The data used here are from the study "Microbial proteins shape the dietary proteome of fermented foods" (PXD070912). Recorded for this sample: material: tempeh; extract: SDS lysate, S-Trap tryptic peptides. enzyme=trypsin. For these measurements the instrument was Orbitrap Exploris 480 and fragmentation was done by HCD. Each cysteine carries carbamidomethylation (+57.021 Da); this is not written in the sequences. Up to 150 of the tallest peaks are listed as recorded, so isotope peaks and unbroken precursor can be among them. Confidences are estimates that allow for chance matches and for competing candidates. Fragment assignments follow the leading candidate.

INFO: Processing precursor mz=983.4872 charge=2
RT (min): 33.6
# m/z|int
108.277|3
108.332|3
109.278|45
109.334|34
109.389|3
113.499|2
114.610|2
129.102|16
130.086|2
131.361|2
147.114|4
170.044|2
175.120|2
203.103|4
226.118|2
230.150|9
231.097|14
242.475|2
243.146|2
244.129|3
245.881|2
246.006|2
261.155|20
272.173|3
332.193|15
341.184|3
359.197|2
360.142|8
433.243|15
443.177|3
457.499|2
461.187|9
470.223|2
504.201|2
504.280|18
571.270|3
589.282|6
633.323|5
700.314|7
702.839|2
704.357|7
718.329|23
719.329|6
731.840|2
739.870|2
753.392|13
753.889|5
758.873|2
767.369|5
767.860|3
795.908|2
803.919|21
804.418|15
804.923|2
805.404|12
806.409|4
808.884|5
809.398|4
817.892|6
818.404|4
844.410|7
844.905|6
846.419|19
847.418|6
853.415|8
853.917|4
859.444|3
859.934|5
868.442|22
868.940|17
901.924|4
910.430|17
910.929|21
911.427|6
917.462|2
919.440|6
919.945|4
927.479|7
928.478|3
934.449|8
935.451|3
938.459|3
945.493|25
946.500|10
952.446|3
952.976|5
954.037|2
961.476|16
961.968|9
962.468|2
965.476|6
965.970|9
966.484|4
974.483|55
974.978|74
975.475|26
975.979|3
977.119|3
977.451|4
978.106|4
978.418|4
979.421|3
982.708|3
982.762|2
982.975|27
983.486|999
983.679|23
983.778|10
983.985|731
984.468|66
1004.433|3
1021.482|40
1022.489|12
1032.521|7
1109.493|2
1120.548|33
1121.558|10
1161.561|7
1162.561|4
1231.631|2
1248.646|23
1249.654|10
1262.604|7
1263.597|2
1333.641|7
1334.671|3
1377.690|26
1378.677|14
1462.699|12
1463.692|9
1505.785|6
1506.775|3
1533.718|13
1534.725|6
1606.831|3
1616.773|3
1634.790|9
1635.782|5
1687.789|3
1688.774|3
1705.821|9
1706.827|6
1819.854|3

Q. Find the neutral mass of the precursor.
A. Applying (m/z − 1.00728) × 2 yields 1964.960 Da.

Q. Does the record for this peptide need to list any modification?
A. No, nothing to report.

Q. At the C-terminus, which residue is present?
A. Lysine, K.

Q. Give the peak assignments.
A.
| m/z | ion |
|---|---|
| 129.102 | y1-H2O |
| 130.086 | y1-NH3 |
| 147.114 | y1 |
| 203.103 | a2 |
| 230.150 | internal-TK |
| 231.097 | b2 |
| 243.146 | y2-H2O |
| 244.129 | y2-NH3 |
| 261.155 | y2 |
| 332.193 | y3 |
| 360.142 | b3 |
| 433.243 | y4 |
| 443.177 | b4-H2O |
| 461.187 | b4 |
| 504.280 | y5 |
| 571.270 | b5-H2O |
| 589.282 | b5 |
| 633.323 | y6 |
| 700.314 | b6-H2O |
| 704.357 | y7 |
| 718.329 | b6 |
| 719.329 | b6 iso1 |
| 731.840 | b13 2+ |
| 753.392 | y14 2+ |
| 753.889 | y14 2+ iso1 |
| 767.369 | b14 2+ |
| 803.919 | y15 2+ |
| 804.418 | y15 2+ iso1 |
| 804.923 | y15 2+ iso2 |
| 805.404 | y8 |
| 806.409 | y8 iso1 |
| 808.884 | b15-H2O 2+ |
| 817.892 | b15 2+ |
| 844.410 | b16-H2O 2+ |
| 844.905 | b16-H2O 2+ iso1 |
| 846.419 | b7 |
| 847.418 | b7 iso1 |
| 853.415 | b16 2+ |
| 853.917 | b16 2+ iso1 |
| 859.444 | y16-H2O 2+ |
| 859.934 | y16-NH3 2+ |
| 868.442 | y16 2+ |
| 868.940 | y16 2+ iso1 |
| 901.924 | b17-NH3 2+ |
| 910.430 | b17 2+ |
| 910.929 | b17 2+ iso1 |
| 911.427 | b17 2+ iso2 |
| 927.479 | b8-H2O |
| 928.478 | b8-H2O iso1 |
| 934.449 | y9 |
| 935.451 | y9 iso1 |
| 945.493 | b8 |
| 946.500 | b8 iso1 |
| 974.483 | parent-H2O 2+ |
| 974.978 | parent-NH3 2+ |
| 975.475 | parent-NH3 2+ iso1 |
| 975.979 | parent-NH3 2+ iso2 |
| 983.486 | parent 2+ |
| 983.985 | parent 2+ iso1 |
| 1021.482 | y10 |
| 1022.489 | y10 iso1 |
| 1032.521 | b9 |
| 1120.548 | y11 |
| 1121.558 | y11 iso1 |
| 1161.561 | b10 |
| 1162.561 | b10 iso1 |
| 1231.631 | y12-NH3 |
| 1248.646 | y12 |
| 1249.654 | y12 iso1 |
| 1262.604 | b11 |
| 1263.597 | b11 iso1 |
| 1333.641 | b12 |
| 1377.690 | y13 |
| 1462.699 | b13 |
| 1463.692 | b13 iso1 |
| 1505.785 | y14 |
| 1533.718 | b14 |
| 1534.725 | b14 iso1 |
| 1606.831 | y15 |
| 1616.773 | b15-H2O |
| 1634.790 | b15 |
| 1635.782 | b15 iso1 |
| 1687.789 | b16-H2O |
| 1705.821 | b16 |
| 1706.827 | b16 iso1 |
| 1819.854 | b17 |

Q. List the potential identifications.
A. TEETKEKVSETAEATANK
Assignment confidence: high, 99%

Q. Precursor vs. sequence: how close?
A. Calc. m/z 983.4842, error +3.1 ppm.

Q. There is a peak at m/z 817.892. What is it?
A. Peak at m/z 817.892, assigned b15 2+: the first 15 residues (TEETKEKVSETAEAT), charge 2+.

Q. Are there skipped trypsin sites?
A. Total missed: 2 (after K5 and K7).

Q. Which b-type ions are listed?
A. b2, b3, b4, b5, b6, b7, b8, b9, b10, b11, b12, b13, b14, b15, b16 and b17.